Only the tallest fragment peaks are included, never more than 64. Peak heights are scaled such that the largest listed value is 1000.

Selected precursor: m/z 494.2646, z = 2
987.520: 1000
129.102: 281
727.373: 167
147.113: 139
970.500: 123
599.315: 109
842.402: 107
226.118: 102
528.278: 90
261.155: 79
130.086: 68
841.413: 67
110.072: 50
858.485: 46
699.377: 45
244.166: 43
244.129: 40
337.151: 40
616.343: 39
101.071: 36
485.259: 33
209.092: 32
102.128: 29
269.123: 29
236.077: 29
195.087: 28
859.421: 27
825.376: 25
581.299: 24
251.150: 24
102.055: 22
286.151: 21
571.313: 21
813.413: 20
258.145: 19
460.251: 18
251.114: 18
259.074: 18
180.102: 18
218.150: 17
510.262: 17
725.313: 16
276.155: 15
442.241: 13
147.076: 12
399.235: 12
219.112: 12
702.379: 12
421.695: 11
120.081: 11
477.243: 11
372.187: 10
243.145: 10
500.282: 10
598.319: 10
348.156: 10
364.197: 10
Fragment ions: y1 = 147.113; y2 = 261.155; y4 = 460.251; y6 = 702.379; y7 = 858.485; b2 = 286.151; b3 = 399.235; b4 = 528.278; b5 = 599.315; b6 = 727.373; b7 = 841.413; y1-H2O = 129.102; y1-NH3 = 130.086; y2-H2O = 243.145; y2-NH3 = 244.129; y3-NH3 = 372.187; y4-H2O = 442.241; b2-NH3 = 269.123; b4-H2O = 510.262; b5-H2O = 581.299; a1 = 102.055; a4 = 500.282; a6 = 699.377; p-H2O++ = 485.259; p = 987.520; Imm-Q = 101.071
Candidates, best first:
* ERIEAQNK	high, 99%
PTMs: none
Chemical formula: C40H70N14O15
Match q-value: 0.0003
Measured neutral mass: 986.515 Da
Order not fixed by the main ion series: none

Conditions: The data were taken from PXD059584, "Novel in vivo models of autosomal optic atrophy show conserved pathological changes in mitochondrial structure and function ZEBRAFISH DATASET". The origin of the sample is Danio rerio. Sample details: material: larval heads. The protein sample was treated with trypsin for digestion. The data come from Q Exactive. Fragments with a clear isotope pattern were recalculated as singly charged ions.